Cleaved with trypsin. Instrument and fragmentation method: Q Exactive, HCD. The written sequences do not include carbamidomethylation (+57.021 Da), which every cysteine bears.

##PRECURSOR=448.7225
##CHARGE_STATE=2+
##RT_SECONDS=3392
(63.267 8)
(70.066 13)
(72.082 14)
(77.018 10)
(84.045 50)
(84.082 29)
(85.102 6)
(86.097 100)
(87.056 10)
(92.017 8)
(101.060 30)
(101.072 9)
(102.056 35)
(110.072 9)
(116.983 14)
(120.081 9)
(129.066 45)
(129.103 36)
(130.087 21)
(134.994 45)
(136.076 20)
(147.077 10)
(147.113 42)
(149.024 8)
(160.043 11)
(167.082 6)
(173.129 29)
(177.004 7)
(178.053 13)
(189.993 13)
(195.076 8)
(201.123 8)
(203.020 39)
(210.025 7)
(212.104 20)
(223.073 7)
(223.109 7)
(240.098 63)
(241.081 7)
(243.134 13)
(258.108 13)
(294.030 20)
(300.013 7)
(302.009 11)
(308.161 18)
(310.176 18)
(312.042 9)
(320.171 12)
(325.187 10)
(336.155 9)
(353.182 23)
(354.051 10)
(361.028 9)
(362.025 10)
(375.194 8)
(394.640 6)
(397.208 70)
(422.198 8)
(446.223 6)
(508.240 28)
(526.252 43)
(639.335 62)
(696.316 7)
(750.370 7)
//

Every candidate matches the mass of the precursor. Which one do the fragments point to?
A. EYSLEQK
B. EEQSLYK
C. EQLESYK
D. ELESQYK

Answer: C

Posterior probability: 0.99
Peaks accounted for:
m/z 147.11: y1 +K
m/z 310.18: y2 +Y
m/z 397.21: y3 +S
m/z 526.25: y4 +E
m/z 639.34: y5 +L
m/z 320.17: y5^2
m/z 258.11: b2 +EQ
m/z 129.10: y1-H2O
m/z 130.09: y1-NH3
m/z 508.24: y4-H2O
m/z 750.37: y6-NH3
m/z 375.19: y6-H2O^2
m/z 240.10: b2-H2O
m/z 241.08: b2-NH3
m/z 353.18: b3-H2O
m/z 102.06: a1
m/z 243.13: LE internal
m/z 84.05: imm(E-H2O)
m/z 84.08: imm(K-NH3)
m/z 86.10: imm(L/I)
m/z 101.07: imm(Q)
m/z 136.08: imm(Y)